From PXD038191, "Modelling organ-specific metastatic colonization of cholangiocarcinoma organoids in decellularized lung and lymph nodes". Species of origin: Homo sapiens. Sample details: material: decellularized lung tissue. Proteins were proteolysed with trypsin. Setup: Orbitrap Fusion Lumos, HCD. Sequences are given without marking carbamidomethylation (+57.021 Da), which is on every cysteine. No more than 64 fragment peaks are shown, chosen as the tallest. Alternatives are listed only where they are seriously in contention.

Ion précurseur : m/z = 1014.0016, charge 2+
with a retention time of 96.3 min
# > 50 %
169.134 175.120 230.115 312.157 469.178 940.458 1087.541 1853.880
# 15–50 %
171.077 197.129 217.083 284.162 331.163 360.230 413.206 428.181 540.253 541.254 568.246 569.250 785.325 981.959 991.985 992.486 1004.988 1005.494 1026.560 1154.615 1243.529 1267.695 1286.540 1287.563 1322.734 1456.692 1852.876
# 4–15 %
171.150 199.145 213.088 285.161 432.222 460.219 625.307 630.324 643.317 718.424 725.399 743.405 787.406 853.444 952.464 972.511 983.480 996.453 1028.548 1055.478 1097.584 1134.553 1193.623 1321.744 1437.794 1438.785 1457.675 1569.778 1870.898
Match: no peptide assigned
Precursor neutral mass: 2025.989 Da